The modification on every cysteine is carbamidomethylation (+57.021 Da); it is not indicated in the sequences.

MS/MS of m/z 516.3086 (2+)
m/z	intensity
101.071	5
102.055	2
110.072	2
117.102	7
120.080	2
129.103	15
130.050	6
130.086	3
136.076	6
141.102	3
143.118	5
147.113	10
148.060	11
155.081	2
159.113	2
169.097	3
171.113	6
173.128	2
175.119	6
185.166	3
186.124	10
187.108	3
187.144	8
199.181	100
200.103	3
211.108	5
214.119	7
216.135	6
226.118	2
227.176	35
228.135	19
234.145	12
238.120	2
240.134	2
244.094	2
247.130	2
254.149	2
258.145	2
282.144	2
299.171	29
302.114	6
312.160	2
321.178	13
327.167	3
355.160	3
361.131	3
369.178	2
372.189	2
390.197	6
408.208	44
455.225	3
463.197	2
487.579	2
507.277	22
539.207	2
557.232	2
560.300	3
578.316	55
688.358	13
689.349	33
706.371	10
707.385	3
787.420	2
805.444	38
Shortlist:
1. LIVQAVSSSK, very strong
Modified residues: none | Chemical formula: C45H82N12O15 | Error: +0.4 ppm | Cleavages seen: 8 of 9 | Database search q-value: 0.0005 | From protein: Histone H1.1 (H1-1, P43275) | Organism: Mus musculus | Precursor neutral mass: 1030.603 Da
Ions assigned:
101.071	5	Imm-Q
102.055	2	none
110.072	2	none
117.102	7	none
120.080	2	none
129.103	15	y1-H2O
130.050	6	none
130.086	3	y1-NH3
136.076	6	none
141.102	3	none
143.118	5	int. AV-CO
147.113	10	y1
148.060	11	none
155.081	2	none
159.113	2	int. VS-CO
169.097	3	int. VS-H2O
171.113	6	int. AV
173.128	2	none
175.119	6	none
185.166	3	none
186.124	10	none
187.108	3	int. VS
187.144	8	none
199.181	100	a2
200.103	3	int. QA
211.108	5	none
214.119	7	none
216.135	6	y2-H2O
226.118	2	none
227.176	35	b2
228.135	19	int. VQ
234.145	12	y2
238.120	2	none
240.134	2	int. AVS-H2O
244.094	2	none
247.130	2	none
254.149	2	none
258.145	2	int. AVS
282.144	2	none
299.171	29	int. VQA
302.114	6	none
312.160	2	none
321.178	13	y3
327.167	3	none
355.160	3	none
361.131	3	none
369.178	2	none
372.189	2	none
390.197	6	y4-H2O
408.208	44	y4
455.225	3	none
463.197	2	none
487.579	2	none
507.277	22	y5
539.207	2	none
557.232	2	none
560.300	3	y6-H2O
578.316	55	y6
688.358	13	y7-H2O
689.349	33	y7-NH3
706.371	10	y7
707.385	3	none
787.420	2	none
805.444	38	y8

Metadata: In terms of species, the sample is from Mus musculus. Splenic dendritic cells (Flt3-L expanded) lysed; reduced (TCEP), alkylated (iodoacetamide), digested with Lys-C, trypsin and Glu-C; C18 desalted. Easy nLC 1000, 120 min gradient, Q Exactive HF positive DDA top15 HCD; technical duplicates. Proteins were digested with trypsin. The measurements were made on Q Exactive HF.